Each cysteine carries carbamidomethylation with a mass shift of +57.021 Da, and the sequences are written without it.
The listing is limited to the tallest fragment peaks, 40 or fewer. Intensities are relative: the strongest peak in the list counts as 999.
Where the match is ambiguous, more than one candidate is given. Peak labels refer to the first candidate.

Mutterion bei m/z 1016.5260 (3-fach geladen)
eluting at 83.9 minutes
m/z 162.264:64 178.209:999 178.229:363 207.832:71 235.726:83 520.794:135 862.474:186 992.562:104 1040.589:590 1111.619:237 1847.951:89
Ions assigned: y8+ = 1040.589; y8++ = 520.794; y9+ = 1111.619; b8+ = 862.474
Sequences that fit:
* HNVEVLGILSDDVETDTVAPGENLK[GG]IR (confidence 0.60)

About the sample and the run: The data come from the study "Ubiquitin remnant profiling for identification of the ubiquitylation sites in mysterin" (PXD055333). Sample organism: Homo sapiens. Sample conditions: strain: HEK293T; material: cells; genotype: mysterin RING finger mutant (H4014N) overexpression; extract: K-ε-GG ubiquitin remnant peptide enrichment. enzyme=trypsin. Fragment spectra were generated by HCD and measured on Orbitrap Fusion Lumos.